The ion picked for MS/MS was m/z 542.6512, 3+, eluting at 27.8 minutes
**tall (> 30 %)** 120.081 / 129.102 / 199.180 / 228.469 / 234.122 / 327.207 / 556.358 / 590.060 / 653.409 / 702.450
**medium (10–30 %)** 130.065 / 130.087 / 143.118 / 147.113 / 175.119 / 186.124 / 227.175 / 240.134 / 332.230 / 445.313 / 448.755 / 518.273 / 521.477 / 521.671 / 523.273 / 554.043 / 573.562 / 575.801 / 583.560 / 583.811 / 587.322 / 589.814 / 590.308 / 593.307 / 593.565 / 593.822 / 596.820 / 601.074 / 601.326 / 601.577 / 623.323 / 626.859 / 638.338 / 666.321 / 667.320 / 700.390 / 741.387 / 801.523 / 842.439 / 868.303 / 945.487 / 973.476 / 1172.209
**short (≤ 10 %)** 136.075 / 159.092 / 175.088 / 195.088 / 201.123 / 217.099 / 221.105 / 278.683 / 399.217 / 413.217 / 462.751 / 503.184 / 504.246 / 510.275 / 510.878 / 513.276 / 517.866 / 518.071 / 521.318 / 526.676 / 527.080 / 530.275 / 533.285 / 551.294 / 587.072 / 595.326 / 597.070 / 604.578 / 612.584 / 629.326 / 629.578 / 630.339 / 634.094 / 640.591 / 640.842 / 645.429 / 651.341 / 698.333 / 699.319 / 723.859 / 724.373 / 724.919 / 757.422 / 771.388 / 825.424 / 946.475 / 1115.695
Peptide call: LLM(ox)HGKEVGSIIGKK
Confidence in the match: almost certain, 99%
Elemental formula: C72H128N20O20S | Explained intensity: 23% | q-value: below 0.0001 | Observed mass: 1624.932 Da
Assigned peaks: y(1) at 147.11 | y(3) at 332.23 | y(4) at 445.31 | y(6) at 645.43 | y(7) at 702.45 | y(8) at 801.52 | y(13)++ at 700.39 | b(2) at 227.18 | b(7) at 825.42 | b(7)++ at 413.22 | b(8)++ at 462.75 | y(1)-H2O at 129.10 | y(1)-NH3 at 130.09 | y(10)-NH3++ at 521.32 | a(2) at 199.18

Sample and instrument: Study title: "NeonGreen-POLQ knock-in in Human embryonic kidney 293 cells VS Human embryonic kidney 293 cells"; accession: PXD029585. Sample source (organism): Homo sapiens. Recorded for this sample: strain: HEK-293T; material: nuclear extract; extract: mNeonGreen-Trap immunoprecipitation. Peptides were produced with trypsin as the protease. MS/MS on Orbitrap Exploris 480, fragmentation by HCD.